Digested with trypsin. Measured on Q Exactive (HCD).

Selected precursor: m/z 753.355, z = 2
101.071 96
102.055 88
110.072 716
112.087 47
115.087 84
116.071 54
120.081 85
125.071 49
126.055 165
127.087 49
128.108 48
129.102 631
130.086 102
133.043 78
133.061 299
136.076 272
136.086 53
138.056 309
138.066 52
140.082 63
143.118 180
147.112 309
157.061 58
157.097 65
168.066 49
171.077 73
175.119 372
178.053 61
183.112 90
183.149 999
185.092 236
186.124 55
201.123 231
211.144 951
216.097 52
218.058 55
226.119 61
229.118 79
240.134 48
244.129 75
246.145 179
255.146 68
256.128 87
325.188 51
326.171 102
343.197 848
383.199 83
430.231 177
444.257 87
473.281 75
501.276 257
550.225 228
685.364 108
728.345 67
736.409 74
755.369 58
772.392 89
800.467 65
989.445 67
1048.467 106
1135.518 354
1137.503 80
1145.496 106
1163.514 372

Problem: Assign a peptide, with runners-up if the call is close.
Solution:
* IRGSSPSSC[Carbamidomethyl]GSSPLN (99%)

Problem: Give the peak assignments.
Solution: y1 at 133.061 | y2 at 246.145 | y3 at 343.197 | y4 at 430.231 | b5 at 501.276 | b7 at 685.364 | b8 at 772.392 | b10 at 989.445 | b12 at 1163.514 | y2-17 at 229.118 | y3-18 at 325.188 | y3-17 at 326.171 | b8-17 at 755.369 | b12-18 at 1145.496 | a5 at 473.281 | a12 at 1135.518 | imm(R-17) at 112.087 | imm(C(cam)) at 133.043

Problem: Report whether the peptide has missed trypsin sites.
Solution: The sequence shows 1: after R2.

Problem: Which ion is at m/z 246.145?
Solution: That peak, m/z 246.145, is y2: the last 2 residues (LN), charge 1+.